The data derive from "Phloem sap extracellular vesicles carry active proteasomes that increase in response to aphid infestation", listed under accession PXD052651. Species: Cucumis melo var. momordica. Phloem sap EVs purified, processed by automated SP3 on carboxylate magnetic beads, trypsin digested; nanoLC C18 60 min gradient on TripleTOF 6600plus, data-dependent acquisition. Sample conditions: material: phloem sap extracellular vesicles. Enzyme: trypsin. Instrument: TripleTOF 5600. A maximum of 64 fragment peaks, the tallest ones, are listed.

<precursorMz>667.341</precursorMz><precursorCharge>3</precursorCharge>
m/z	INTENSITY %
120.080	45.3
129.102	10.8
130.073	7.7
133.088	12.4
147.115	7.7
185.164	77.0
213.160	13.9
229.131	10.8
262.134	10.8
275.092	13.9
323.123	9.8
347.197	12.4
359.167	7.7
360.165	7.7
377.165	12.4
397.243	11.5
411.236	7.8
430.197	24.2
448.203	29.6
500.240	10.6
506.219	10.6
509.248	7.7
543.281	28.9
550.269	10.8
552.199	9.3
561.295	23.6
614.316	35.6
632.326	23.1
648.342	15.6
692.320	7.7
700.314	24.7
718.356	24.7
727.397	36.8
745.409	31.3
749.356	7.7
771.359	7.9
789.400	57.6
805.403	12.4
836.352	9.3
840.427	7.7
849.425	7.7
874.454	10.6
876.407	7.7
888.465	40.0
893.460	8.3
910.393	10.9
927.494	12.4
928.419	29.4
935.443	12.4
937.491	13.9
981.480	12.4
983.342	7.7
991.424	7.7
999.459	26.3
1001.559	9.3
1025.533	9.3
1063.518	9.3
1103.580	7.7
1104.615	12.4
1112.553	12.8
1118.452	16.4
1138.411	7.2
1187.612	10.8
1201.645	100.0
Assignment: QLEEAEIDALVAEIEAEK
Conf.: 0.99
Not ruled out: nothing close
PTMs: none
Formula: C86H142N20O34
Calculated monoisotopic mass: 1998.9997 Da
Share of listed intensity explained: 24%
Bond coverage: 10 of 17
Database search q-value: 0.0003
Species: Cucumis melo
Fragment matches:
ion	m/z
y7	789.400
y8	888.465
b8	928.419
b9	999.459
b6	700.314
y6	718.356
b10	1112.553
y3	347.197
y1-H2O	129.102
y11	1187.612
b4	500.240
y9	1001.559
y1	147.115